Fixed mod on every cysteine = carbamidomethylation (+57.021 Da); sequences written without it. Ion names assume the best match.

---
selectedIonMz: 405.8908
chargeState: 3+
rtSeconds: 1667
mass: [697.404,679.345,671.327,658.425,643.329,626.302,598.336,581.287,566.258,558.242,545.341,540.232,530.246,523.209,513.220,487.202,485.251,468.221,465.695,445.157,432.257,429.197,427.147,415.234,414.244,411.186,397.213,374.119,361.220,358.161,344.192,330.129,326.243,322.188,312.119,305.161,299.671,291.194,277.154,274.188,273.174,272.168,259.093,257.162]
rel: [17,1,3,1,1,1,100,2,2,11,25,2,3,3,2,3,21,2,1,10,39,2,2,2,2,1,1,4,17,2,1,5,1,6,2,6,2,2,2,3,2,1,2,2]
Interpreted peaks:
y2 +VR: 274.188
y3 +S: 361.220
y4 +A: 432.257
y5 +L: 545.341
y5 2+: 273.174
y6 +I: 658.425
b3 +LDE: 358.161
b4 +E: 487.202
b5 +A: 558.242
b6 +I: 671.327
y2-NH3: 257.162
y3-NH3: 344.192
y4-H2O: 414.244
y4-NH3: 415.234
b5-H2O: 540.232
a5: 530.246
a6: 643.329
internal-EEA-H2O: 312.119
internal-EEA: 330.129
internal-DEE: 374.119
internal-DEEA: 445.157
Candidate sequences: {"LDEEAILASVR": "99%"}
Mods: none
Precursor error: -0.1 ppm
Explained intensity: 44%
Protein's organism: Myxococcus xanthus
Neutral mass: 1214.651 Da
Peptide ends: one end was not made by the enzyme

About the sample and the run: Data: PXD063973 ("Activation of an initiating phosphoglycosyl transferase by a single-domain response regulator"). The analysed material came from Myxococcus xanthus DK 1622. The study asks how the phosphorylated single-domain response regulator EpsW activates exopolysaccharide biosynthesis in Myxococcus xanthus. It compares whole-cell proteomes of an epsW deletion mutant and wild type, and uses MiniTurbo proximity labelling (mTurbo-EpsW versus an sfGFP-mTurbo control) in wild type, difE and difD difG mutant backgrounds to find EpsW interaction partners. Digested with trypsin. MS2 spectra: HCD, acquired on Orbitrap Exploris 480.